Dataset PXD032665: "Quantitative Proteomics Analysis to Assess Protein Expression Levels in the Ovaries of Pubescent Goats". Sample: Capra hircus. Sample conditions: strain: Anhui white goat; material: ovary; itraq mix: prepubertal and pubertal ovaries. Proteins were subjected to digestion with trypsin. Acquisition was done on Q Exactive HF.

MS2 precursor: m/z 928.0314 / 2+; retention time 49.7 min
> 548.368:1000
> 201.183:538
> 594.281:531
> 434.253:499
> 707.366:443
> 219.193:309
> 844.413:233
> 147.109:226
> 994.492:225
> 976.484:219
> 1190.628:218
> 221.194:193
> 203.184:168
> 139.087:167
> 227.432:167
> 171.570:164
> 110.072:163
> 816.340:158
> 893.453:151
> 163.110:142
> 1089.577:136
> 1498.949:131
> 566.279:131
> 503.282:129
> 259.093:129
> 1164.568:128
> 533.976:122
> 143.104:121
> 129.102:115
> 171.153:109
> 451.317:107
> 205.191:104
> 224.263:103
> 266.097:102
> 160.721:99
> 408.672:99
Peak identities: {"451.32": "y(1) +K[+304.2054]", "548.37": "y(2) +P", "434.25": "b(1) +[+304.2054]-E", "594.28": "b(2) +C[+57.0215]", "707.37": "b(3) +I", "893.45": "b(4) +W", "994.49": "b(5) +T", "976.48": "b(5)-H2O"}
Leading candidate: [+304.2054]-EC[+57.0215]IWTITVPK[+304.2054] (confidence 0.99)
Modifications: an iTRAQ 8-plex tag on the N-terminus, carbamidomethylation on C2 and an iTRAQ 8-plex tag on K10
Formula: C71[13C]14H139N19[15N]2O22S
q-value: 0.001
Source protein: Procollagen C-endopeptidase enhancer (PCOLCE, A0A8C2Y0C4)
Residues: 63-72
Species: Capra hircus
Measured neutral mass: 1854.048 Da